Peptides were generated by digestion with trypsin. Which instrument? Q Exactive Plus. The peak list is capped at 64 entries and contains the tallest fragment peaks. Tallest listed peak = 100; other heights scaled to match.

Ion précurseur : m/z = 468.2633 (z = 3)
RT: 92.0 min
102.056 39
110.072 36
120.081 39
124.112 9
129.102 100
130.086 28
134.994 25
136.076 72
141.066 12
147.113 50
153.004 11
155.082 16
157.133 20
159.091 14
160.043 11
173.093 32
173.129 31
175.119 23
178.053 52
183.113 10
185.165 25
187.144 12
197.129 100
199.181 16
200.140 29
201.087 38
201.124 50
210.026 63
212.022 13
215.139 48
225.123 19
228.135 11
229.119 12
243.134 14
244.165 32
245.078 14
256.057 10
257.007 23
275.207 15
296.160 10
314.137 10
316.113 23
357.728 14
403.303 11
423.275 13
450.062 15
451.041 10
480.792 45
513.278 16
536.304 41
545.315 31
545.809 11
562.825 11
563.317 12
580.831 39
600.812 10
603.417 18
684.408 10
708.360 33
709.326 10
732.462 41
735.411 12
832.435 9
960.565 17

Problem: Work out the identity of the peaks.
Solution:
147.113  y1 +K
275.207  y2 +K
403.303  y3 +K
603.417  y5 +SL
732.462  y6 +E
423.275  y7++ +I
960.565  y8 +D
480.792  y8++
545.315  y9++ +E
580.831  y10++ +A
243.134  b2 +EL
129.102  y1-H2O
130.086  y1-NH3
357.728  y6-H2O++
536.304  y9-H2O++
225.123  b2-H2O
296.160  b3-H2O
102.056  a1
215.139  a2
316.113  int(AED)

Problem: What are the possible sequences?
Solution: ELAEDIESLKKK
Confidence: high, 99%

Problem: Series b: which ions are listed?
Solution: b2.

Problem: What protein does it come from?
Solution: Protein CURVATURE THYLAKOID 1A, chloroplastic (CURT1A, O04616), residues 148 to 159; it is shared, with other genes numbering 1.